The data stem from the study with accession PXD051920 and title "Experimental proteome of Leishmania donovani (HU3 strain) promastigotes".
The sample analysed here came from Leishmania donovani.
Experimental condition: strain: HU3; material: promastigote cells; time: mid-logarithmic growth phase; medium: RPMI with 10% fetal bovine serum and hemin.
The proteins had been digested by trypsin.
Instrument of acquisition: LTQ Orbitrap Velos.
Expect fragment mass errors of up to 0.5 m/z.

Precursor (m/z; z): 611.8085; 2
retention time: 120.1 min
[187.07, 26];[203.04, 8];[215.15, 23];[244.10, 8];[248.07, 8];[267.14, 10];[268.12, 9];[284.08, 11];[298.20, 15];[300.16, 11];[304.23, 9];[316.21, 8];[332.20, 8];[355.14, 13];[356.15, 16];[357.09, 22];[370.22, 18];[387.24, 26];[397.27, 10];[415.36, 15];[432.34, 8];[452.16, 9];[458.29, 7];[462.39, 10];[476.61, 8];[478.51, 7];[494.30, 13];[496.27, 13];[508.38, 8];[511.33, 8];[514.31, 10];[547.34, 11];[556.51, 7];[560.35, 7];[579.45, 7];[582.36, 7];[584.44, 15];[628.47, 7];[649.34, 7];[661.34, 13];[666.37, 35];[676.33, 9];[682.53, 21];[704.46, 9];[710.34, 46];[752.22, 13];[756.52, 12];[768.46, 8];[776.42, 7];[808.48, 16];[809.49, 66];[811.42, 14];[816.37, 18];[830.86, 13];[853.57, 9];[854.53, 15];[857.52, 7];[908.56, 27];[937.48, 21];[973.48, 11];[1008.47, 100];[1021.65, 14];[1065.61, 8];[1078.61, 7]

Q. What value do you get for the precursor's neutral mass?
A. The neutral mass is 1221.602 Da, from (m/z − 1.00728) × 2.

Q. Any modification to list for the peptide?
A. No.

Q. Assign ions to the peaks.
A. 560.35: y4; 661.34: y5 +T; 808.48: y6 +F; 937.48: y7 +E; 1008.47: y8 +A; 215.15: b2 +TL; 415.36: b4 +AE; 397.27: b4-H2O; 387.24: a4

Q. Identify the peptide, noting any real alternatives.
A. TLAEFTSYYK (0.99)

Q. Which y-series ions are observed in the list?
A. y4, y5, y6, y7 and y8.